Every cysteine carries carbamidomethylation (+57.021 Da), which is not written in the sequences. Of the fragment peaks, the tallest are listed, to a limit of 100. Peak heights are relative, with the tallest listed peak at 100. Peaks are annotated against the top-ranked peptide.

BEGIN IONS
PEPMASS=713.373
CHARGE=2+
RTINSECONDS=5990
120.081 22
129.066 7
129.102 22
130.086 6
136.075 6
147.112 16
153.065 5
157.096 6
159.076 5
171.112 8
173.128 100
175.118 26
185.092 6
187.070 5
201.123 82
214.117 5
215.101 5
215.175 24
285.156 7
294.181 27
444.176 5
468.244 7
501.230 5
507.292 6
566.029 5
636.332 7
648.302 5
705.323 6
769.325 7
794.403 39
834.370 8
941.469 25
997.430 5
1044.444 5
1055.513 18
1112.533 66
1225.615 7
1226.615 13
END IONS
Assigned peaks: 120.081 -> F immonium, 129.102 -> y1-18, 130.086 -> y1-17, 147.112 -> y1, 159.076 -> int GT, 171.112 -> int IG, 173.128 -> a2, 201.123 -> b2, 214.117 -> int NV, 285.156 -> int IGN, 294.181 -> y2, 468.244 -> b5-17, 507.292 -> y4, 636.332 -> y5, 794.403 -> y7, 941.469 -> y8, 1055.513 -> y9, 1112.533 -> y10, 1225.615 -> y11
Match: SLIGNFGTENVFK
Reliability: very strong
Monoisotopic mass: 1424.7300 Da
Intensity explained: 75%
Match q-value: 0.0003
Measured neutral mass: 1424.731 Da
Stretches of unproven order: S1-L2, G7-T8, N10-V11

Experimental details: The enzyme used for digestion was trypsin. Instrument for these spectra: Q Exactive HF.